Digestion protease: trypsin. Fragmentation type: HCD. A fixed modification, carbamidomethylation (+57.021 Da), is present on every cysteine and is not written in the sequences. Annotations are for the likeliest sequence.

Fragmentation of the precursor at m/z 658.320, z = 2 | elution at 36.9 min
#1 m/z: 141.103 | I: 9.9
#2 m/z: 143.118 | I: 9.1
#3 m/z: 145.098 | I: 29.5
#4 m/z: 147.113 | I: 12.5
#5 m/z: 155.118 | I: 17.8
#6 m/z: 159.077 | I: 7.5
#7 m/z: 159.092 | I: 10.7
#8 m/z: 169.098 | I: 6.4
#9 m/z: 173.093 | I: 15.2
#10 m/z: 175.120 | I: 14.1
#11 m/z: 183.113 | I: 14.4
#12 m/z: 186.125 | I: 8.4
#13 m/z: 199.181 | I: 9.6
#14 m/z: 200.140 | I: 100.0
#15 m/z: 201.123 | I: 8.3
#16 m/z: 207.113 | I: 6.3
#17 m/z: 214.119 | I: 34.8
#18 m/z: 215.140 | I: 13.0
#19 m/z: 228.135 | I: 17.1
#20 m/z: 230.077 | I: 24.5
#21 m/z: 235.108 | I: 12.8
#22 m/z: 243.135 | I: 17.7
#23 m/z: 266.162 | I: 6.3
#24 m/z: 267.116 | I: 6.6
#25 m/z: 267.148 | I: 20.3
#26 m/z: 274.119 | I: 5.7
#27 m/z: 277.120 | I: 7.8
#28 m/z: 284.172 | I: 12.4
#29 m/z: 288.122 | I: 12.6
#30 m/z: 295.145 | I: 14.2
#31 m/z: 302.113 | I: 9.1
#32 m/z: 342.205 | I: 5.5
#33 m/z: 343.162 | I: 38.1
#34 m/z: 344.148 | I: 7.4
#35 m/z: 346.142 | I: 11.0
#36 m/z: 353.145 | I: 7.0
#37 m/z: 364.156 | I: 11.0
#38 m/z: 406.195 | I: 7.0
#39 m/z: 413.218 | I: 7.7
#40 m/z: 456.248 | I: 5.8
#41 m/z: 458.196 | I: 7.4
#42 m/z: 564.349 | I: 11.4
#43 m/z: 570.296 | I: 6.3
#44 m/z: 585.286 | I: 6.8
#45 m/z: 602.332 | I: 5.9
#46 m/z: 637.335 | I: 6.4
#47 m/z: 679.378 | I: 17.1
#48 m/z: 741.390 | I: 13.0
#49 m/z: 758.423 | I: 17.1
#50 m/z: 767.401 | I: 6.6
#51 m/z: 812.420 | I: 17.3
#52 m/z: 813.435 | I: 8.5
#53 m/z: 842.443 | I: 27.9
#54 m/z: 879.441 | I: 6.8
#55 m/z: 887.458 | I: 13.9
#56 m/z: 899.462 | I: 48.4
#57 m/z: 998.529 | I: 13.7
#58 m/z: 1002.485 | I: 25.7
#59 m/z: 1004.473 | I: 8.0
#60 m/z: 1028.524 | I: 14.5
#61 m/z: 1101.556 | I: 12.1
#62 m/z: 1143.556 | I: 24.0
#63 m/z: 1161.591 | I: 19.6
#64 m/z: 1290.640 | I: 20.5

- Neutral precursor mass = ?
  1314.625 Da, calculated as (m/z − 1.00728) × 2.

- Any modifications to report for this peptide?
  No, none to report.

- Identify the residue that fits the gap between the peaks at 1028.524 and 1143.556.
  Subtraction gives 115.032, which matches the residue mass of aspartate (D) (115.027).

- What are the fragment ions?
  a2 145.098 | y6 842.443 | y8 1143.556 | y5 679.378 | b2 173.093 | y7 1028.524 | y1 175.120 | b3 288.122 | y4 564.349 | imm W 159.092 | y6-17^2 413.218

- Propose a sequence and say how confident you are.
  1) TADWYDILYR	99%

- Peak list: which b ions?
  b2 and b3.

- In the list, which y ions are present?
  y1, y4, y5, y6, y7 and y8.

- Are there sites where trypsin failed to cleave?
  None present.